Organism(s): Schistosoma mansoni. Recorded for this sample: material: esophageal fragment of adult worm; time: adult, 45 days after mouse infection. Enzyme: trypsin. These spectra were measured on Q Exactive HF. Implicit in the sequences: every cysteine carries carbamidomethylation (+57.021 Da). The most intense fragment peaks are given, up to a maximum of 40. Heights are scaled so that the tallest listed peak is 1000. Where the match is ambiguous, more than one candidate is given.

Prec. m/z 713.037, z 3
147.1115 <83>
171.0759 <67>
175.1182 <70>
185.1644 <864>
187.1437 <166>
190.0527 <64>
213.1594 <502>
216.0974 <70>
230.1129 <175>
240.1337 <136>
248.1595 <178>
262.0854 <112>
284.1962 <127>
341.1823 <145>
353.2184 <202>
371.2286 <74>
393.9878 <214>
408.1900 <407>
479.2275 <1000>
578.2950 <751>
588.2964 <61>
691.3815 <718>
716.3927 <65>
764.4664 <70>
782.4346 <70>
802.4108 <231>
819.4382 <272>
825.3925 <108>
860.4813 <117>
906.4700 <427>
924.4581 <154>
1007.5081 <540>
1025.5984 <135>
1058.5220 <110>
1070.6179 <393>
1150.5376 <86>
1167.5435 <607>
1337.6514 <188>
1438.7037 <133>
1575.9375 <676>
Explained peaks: 147.1115 (y1), 185.1644 (a2), 213.1594 (b2), 216.0974 (internal SQ), 230.1129 (internal TQ), 248.1595 (y2), 262.0854 (internal CT), 284.1962 (b3), 353.2184 (b4-H2O), 371.2286 (b4), 408.1900 (y3), 479.2275 (y4), 578.2950 (y5), 691.3815 (y6), 782.4346 (b8-H2O), 802.4108 (y7-NH3), 819.4382 (y7), 906.4700 (y8), 1007.5081 (y9), 1167.5435 (y10), 1337.6514 (y12), 1438.7037 (y13)
Likeliest peptide: VIASVTQTGLCTSQLVACTK
Conf.: 99%
Modified residues: only the fixed ones
Formula: C89H157N25O31S2
Theoretical neutral mass: 2136.0919 Da
Neutral mass: 2136.089 Da
Stretches of unproven order: V1-I2, V5-Q7, G9-L10